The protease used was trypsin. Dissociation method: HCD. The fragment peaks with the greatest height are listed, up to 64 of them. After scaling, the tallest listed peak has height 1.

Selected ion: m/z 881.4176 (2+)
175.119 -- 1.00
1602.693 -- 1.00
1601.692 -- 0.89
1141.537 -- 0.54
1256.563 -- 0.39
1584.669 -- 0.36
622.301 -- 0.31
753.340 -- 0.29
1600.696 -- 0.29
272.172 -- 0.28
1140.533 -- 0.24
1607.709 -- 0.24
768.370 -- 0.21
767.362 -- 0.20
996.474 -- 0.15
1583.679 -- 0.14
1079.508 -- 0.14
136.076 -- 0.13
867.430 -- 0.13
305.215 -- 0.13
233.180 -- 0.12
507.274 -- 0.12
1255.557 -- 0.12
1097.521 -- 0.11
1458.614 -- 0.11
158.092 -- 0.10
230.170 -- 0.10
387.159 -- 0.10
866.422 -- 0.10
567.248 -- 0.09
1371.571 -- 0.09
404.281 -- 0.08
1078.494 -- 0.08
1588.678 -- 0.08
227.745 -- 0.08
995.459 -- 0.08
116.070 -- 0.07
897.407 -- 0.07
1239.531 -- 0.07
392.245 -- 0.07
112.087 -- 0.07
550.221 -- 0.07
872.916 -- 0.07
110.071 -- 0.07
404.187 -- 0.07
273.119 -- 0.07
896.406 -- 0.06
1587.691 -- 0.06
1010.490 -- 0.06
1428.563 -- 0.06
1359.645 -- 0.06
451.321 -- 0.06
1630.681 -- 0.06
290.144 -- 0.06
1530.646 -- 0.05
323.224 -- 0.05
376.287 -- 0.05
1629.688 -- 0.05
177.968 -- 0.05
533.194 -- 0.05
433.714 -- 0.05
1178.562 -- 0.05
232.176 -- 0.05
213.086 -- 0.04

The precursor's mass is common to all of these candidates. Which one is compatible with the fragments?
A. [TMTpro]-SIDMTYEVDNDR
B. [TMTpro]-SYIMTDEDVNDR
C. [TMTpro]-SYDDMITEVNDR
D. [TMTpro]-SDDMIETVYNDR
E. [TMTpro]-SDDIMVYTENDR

(D)

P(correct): 0.99
Peak labels: y1 = 175.119; y2 = 290.144; y3 = 404.187; y4 = 567.248; y6 = 767.362; y7 = 896.406; y9 = 1140.533; y10 = 1255.557; b1 = 392.245; b2 = 507.274; b3 = 622.301; b4 = 753.340; b5 = 866.422; b6 = 995.459; b11 = 1587.691; y1-17 = 158.092; y2-17 = 273.119; y3-17 = 387.159; y4-17 = 550.221; b7-18 = 1078.494; p-17^2 = 872.916; imm(R-17) = 112.087; imm(Y) = 136.076; tag ion = 305.215; y7 13C = 897.407